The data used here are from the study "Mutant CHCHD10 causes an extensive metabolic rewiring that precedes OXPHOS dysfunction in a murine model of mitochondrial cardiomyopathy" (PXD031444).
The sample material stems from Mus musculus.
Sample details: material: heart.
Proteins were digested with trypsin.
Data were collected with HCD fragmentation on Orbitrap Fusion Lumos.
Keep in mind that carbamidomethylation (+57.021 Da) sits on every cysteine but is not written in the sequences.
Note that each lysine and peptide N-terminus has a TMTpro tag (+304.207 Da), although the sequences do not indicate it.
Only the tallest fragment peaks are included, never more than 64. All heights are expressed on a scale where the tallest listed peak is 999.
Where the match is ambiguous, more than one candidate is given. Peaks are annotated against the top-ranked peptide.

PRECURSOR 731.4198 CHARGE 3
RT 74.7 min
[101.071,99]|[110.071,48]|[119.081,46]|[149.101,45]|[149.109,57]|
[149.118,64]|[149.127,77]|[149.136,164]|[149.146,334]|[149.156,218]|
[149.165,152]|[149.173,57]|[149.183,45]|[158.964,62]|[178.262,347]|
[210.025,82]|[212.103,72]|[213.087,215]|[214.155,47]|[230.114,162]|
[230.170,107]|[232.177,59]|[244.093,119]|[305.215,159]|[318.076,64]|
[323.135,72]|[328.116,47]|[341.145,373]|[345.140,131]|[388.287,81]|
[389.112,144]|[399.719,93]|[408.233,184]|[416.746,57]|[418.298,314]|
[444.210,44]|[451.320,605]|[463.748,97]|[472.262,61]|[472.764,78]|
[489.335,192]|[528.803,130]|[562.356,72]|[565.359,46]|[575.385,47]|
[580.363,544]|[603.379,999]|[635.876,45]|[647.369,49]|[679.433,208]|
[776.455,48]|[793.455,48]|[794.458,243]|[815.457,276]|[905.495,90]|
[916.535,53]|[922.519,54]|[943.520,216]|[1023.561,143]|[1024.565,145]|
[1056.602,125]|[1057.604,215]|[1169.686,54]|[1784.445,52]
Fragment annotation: 451.320: y1; 580.363: y2; 679.433: y3; 794.458: y4; 922.519: y5; 1023.561: y6; 418.298: b1; 489.335: b2; 603.379: b3; 815.457: b5; 943.520: b6; 1056.602: b7; 1169.686: b8; 562.356: y2-H2O; 776.455: y4-H2O; 905.495: y5-NH3; 575.385: a3; 212.103: int(NP); 213.087: int(PD); 230.114: int(TQ); 244.093: int(DQ); 341.145: int(PDQ); 345.140: int(TQD); 444.210: int(TQDV); 101.071: Imm-Q; 305.215: whole tag; 1024.565: y6 13C
Match: IANPDQLLTQDVEK
Conf.: high
Competing matches: -
Formula: C84[13C]14H164N20[15N]4O31; Mass error: +1.4 ppm; Share of listed intensity explained: 61%; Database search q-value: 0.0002; Protein match: ATP-binding cassette sub-family D member 3 (Abcd3, P55096); Residues: 182-195; Taxon: Mus musculus; Residues the ladder does not order: P4-D5